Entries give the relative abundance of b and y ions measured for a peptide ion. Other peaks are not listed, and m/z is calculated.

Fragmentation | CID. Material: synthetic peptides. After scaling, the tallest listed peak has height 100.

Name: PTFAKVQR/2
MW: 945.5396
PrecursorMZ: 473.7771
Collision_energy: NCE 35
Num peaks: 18
175.119 18 y1
199.108 21 b2
265.674 4 y4++
301.193 6 y5++
303.178 16 y2
346.176 13 b3
374.727 100 y6++
386.721 4 b7++
402.246 60 y3
417.213 24 b4
425.251 91 y7++
530.341 57 y4
545.308 12 b5
601.378 63 y5
644.377 7 b6
748.446 88 y6
772.435 7 b7
849.494 18 y7

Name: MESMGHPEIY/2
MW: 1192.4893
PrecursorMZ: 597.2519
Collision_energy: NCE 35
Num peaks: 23
182.081 16 y1
261.090 25 b2
295.165 7 y2
329.663 2 y5++
348.122 7 b3
385.652 2 b7++
424.208 1 y3
450.173 7 b8++
467.210 3 y8++
479.163 1 b4
506.715 100 b9++
521.261 22 y4
531.732 3 y9++
536.184 2 b5
658.320 2 y5
673.243 24 b6
715.341 16 y6
770.296 1 b7
846.381 8 y7
899.339 15 b8
933.413 65 y8
1012.423 55 b9
1062.456 8 y9

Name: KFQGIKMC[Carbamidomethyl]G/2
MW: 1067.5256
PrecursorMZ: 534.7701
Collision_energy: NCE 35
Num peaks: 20
231.129 11 b4++
236.070 29 y2
276.171 22 b2
287.671 2 b5++
333.159 3 y6++
367.110 19 y3
397.188 2 y7++
404.229 13 b3
417.239 7 b7++
461.251 4 b4
470.723 9 y8++
495.205 51 y4
497.254 46 b8++
574.335 48 b5
608.289 8 y5
665.311 68 y6
702.430 29 b6
793.370 23 y7
833.470 24 b7
940.438 100 y8

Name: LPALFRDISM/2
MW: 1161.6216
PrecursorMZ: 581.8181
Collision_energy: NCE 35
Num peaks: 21
211.144 5 b2
237.090 15 y2
282.181 13 b3
350.174 3 y3
395.265 7 b4
407.235 9 b7++
441.231 2 y7++
463.777 10 b8++
476.750 2 y8++
507.293 14 b9++
525.276 100 y9++
542.334 3 b5
621.302 9 y5
698.435 3 b6
768.371 33 y6
813.462 8 b7
881.455 15 y7
926.546 29 b8
952.492 24 y8
1013.578 9 b9
1049.545 5 y9

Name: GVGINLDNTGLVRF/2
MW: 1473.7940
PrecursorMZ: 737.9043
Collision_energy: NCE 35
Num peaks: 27
214.119 2 b3
322.187 47 y2
327.203 10 b4
421.256 26 y3
441.246 5 b5
517.785 1 y9++
534.340 14 y4
554.330 15 b6
574.807 9 y10++
591.361 37 y5
631.349 12 y11++
655.365 78 b13++
659.859 15 y12++
669.357 19 b7
692.409 24 y6
709.394 7 y13++
783.400 5 b8
806.452 35 y7
884.447 7 b9
921.479 100 y8
941.469 4 b10
1034.563 45 y9
1054.553 11 b11
1148.606 100 y10
1153.621 25 b12
1261.690 2 y11
1318.711 6 y12

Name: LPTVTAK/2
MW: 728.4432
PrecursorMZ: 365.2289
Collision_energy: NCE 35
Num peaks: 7
211.144 11 b2
260.160 1 y5++
308.687 100 y6++
319.198 2 y3
418.266 2 y4
519.314 32 y5
616.366 36 y6

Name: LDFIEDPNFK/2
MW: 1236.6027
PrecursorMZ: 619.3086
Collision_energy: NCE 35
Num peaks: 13
229.118 7 b2
294.181 3 y2
376.187 30 b3
408.224 2 y3
489.271 20 b4
505.277 98 y4
733.340 18 b6
749.346 100 y6
862.430 32 y7
944.436 1 b8
1009.499 28 y8
1091.504 5 b9
1124.526 4 y9

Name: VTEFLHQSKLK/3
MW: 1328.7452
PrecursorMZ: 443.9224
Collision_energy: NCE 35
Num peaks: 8
201.123 9 b2
370.724 2 y6++
427.266 2 y7++
428.222 1 b7++
500.801 6 y8++
565.322 100 y9++
592.327 2 b10++
615.846 40 y10++

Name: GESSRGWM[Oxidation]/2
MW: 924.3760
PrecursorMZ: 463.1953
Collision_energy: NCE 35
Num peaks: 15
166.053 27 y1
187.071 31 b2
274.103 7 b3
352.133 13 y2
361.135 26 b4
370.163 93 y6++
380.672 1 b7++
409.154 13 y3
434.685 3 y7++
517.237 21 b5
565.255 9 y4
574.258 11 b6
652.287 30 y5
739.319 100 y6
760.337 54 b7

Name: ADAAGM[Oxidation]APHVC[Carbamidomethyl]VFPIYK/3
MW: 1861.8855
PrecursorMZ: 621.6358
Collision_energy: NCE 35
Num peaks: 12
187.071 1 b2
212.134 1 y3++
258.108 6 b3
329.146 5 b4
604.240 1 b7
630.334 5 y10++
665.852 6 y11++
667.381 2 y5
739.370 7 y12++
767.881 100 y13++
803.399 33 y14++
838.918 25 y15++

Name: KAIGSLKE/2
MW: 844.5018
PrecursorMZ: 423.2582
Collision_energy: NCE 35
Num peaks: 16
148.060 30 y1
200.139 12 b2
276.155 19 y2
313.223 16 b3
323.692 2 y6++
349.732 14 b7++
359.211 33 y7++
370.245 5 b4
389.239 7 y3
457.277 9 b5
476.271 5 y4
533.293 40 y5
570.361 88 b6
646.377 60 y6
698.456 65 b7
717.414 100 y7

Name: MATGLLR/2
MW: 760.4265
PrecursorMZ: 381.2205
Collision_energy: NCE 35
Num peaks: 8
175.119 29 y1
203.085 33 b2
280.182 4 y5++
288.203 4 y2
304.133 12 b3
458.309 21 y4
559.356 100 y5
630.393 29 y6

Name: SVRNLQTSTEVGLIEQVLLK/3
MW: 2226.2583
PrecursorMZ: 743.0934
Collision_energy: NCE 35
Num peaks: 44
260.197 19 y2
300.708 1 y5++
343.209 5 b3
373.281 10 y3
457.252 2 b4
472.349 12 y4
478.313 2 y8++
494.265 2 b9++
506.824 1 y9++
556.358 4 y10++
558.786 10 b10++
570.336 6 b5
600.408 18 y5
608.320 13 b11++
620.879 1 y11++
636.831 10 b12++
671.403 2 y12++
693.373 27 b13++
698.394 4 b6
714.919 2 y13++
729.451 29 y6
749.915 3 b14++
765.443 2 y14++
799.442 3 b7
814.436 15 b15++
829.472 31 y15++
842.535 23 y7
878.465 18 b16++
886.014 20 y16++
886.474 43 b8
928.000 31 b17++
943.036 67 y17++
955.619 8 y8
984.542 100 b18++
987.522 3 b9
1012.640 20 y9
1021.086 8 y18++
1041.084 48 b19++
1111.708 3 y10
1116.564 4 b10
1215.633 1 b11
1240.751 1 y11
1272.654 1 b12
1385.738 1 b13

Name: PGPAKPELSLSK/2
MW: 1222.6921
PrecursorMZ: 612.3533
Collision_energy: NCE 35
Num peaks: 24
234.145 7 y2
252.134 5 b3
323.171 19 b4
347.229 3 y3
395.727 1 b8++
434.261 8 y4
439.243 1 b9++
451.266 28 b5
495.785 3 b10++
535.316 74 y10++
539.301 4 b11++
547.345 15 y5
548.319 8 b6
563.827 48 y11++
677.362 8 b7
773.440 100 y7
790.446 6 b8
877.478 5 b9
901.535 17 y8
972.572 9 y9
990.562 18 b10
1069.625 6 y10
1077.594 12 b11
1126.647 3 y11